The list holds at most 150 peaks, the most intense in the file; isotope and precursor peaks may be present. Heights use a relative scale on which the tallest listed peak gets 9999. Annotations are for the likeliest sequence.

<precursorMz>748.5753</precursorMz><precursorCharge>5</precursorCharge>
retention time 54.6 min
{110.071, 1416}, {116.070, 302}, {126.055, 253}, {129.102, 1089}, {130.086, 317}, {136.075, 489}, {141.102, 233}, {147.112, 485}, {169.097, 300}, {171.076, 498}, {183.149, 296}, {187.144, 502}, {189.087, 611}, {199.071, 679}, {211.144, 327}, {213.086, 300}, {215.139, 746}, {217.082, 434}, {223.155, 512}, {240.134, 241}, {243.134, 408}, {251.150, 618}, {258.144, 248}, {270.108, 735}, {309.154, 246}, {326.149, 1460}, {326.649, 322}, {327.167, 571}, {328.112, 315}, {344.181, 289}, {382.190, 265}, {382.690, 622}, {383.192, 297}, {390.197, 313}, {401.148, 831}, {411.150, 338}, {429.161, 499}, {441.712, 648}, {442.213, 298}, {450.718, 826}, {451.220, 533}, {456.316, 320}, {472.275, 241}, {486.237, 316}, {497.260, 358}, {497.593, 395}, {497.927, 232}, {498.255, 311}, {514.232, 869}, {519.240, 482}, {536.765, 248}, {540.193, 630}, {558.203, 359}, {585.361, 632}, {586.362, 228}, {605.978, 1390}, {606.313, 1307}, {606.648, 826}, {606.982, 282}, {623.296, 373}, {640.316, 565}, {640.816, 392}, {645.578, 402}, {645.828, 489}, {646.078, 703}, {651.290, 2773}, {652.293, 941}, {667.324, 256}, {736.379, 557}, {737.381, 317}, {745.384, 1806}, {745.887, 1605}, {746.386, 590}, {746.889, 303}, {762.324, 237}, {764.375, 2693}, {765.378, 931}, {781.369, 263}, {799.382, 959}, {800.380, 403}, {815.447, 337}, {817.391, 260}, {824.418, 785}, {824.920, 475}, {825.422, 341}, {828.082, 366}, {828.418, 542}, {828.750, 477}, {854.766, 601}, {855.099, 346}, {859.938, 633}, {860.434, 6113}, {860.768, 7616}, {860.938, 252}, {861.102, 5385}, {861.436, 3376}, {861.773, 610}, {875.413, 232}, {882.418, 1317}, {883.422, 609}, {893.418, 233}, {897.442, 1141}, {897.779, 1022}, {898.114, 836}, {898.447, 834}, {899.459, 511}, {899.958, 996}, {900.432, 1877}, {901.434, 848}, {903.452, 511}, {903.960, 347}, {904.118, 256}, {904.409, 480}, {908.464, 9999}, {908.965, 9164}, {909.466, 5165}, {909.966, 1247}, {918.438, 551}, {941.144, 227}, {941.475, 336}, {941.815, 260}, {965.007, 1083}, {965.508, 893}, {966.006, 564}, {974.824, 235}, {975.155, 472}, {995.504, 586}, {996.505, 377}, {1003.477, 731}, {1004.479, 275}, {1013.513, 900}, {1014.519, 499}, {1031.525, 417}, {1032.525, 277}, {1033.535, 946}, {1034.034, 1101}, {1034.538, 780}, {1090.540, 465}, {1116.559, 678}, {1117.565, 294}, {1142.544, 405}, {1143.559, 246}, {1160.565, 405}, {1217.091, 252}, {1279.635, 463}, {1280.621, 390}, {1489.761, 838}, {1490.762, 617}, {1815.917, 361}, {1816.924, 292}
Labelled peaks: y1 (147.112); y3 (390.197); y4 (519.240); y7 (904.409); y8 (1003.477); y9 (1116.559); y10 (1279.635); y10++ (640.316); y12 (1489.761); y12++ (745.384); y12+++ (497.260); y14++ (824.418); y15++ (859.938); y16 (1815.917); y16++ (908.464); y16+++ (605.978); y17++ (965.007); y18++ (1033.535); y22+++ (828.082); y23+++ (860.434); y24+++ (903.452); y25+++ (941.144); y26+++ (974.824); b2 (217.082); b7 (817.391); b8 (918.438); b9 (1031.525); b10 (1160.565); y1-H2O (129.102); y1-NH3 (130.086); y2-H2O (258.144); y12-H2O++ (736.379); y16-NH3++ (899.958); b2-H2O (199.071); b3-H2O (328.112); b4-H2O (429.161); b5-H2O (558.203); b7-H2O (799.382); b8-H2O (900.432); b8-H2O++ (450.718); b9-H2O (1013.513); a2 (189.087); int(PA-CO) (141.102); int(PA) (169.097); int(IP-CO) (183.149); int(IT-CO) (187.144); int(IP) (211.144); int(IT) (215.139); int(IH-CO) (223.155); int(LE) (243.134); int(IH) (251.150); int(PGD) (270.108); int(PAGT) (327.167); int(TLE) (344.181); int(MIH) (382.190); int(PGDM) (401.148); int(KITL) (456.316); int(TEKI) (472.275); int(PGDMI) (514.232); int(PLYIV) (586.362); int(PGDMIH) (651.290); immonium H (110.071); immonium Y (136.075); b8-H2O++ iso1 (451.220); y12+++ iso1 (497.593); y12+++ iso2 (497.927); y16+++ iso1 (606.313); y16+++ iso2 (606.648); y16+++ iso3 (606.982); y10++ iso1 (640.816); int(PGDMIH) iso1 (652.293); y12++ iso1 (745.887); y12++ iso2 (746.386); y12++ iso3 (746.889); b7-H2O iso1 (800.380); y14++ iso1 (824.920); y14++ iso2 (825.422); y22+++ iso1 (828.418); y22+++ iso2 (828.750); y23+++ iso1 (860.768); y23+++ iso2 (861.102); y23+++ iso3 (861.436); b8-H2O iso1 (901.434); y16++ iso1 (908.965); y16++ iso2 (909.466); y16++ iso3 (909.966); y25+++ iso1 (941.475); y25+++ iso2 (941.815); y17++ iso1 (965.508); y17++ iso2 (966.006); y26+++ iso1 (975.155); y8 iso1 (1004.479); b9-H2O iso1 (1014.519); b9 iso1 (1032.525); y18++ iso1 (1034.034); y18++ iso2 (1034.538); y9 iso1 (1117.565); y12 iso1 (1490.762); y16 iso1 (1816.924)
ID: ESETEKITLEPGDMIHIPAGTPLYIVNRDENEK
Match probability: 0.99
PTMs: none
Elemental formula: C162H260N42O57S
Calculated mass: 3737.8458 Da
Matched intensity: 80%
Bonds covered: 19 of 32
Observed mass: 3737.840 Da
Residues whose order the peaks leave open: E1-S2, E3-I7, G12-I15, G20-T21, P22-L23, N27-D29, N31-E32

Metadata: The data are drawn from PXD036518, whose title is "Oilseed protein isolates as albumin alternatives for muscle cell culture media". Proteolytic enzyme: trypsin. Mass spectrometer: Orbitrap Exploris 480. Fragmentation method: HCD.